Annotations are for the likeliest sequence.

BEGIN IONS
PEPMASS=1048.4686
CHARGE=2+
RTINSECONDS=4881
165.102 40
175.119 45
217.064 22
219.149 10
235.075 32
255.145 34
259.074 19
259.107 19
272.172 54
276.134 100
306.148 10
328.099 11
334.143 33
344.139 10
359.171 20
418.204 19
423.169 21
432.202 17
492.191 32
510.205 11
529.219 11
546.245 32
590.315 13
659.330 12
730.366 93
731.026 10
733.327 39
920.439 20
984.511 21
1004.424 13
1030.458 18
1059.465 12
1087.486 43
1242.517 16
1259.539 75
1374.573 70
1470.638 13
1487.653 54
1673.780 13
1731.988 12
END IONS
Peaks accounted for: y1+ +R (175.119), y2+ +P (272.172), y3+ +C[Carbamidomethyl] (432.202), y4+ +N (546.245), y5+ +I (659.330), y6+ +A (730.366), y9+ +QND (1087.486), y11+ +GD (1259.539), y12+ +N[Deamidated] (1374.573), y13+ +I (1487.653), b2+ +FQ (276.134), b3+ +M[Oxidation] (423.169), b4+ +S (510.205), y2-NH3+ (255.145), y4-NH3+ (529.219), y11-NH3+ (1242.517), y13-NH3+ (1470.638), b2-NH3+ (259.107), b3-CH4SO+ (359.171), b4-H2O+ (492.191), int. M[Oxidation]S-H2O (217.064), int. M[Oxidation]S (235.075), int. M[Oxidation]SV (334.143)
ID: FQM[Oxidation]SVIN[Deamidated]GDQNDAINC[Carbamidomethyl]PR (prob. 99%)
Elemental formula: C85H134N26O32S2; Calculated mass: 2094.9099 Da; Mass error: +6.1 ppm; Share of listed intensity explained: 75%; Backbone bonds with an ion: 13 of 17; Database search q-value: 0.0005; Precursor neutral mass: 2094.923 Da; Order not fixed by the main ion series: F1-Q2, G8-D9, Q10-D12

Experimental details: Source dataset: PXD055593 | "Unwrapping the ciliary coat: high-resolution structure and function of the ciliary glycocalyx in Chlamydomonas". This sample is of Chlamydomonas reinhardtii origin. The sample: strain: M32; genotype: wild type; material: isolated cilia. Digestion was done with trypsin. Mass spectrometer Q Exactive HF, fragmentation HCD.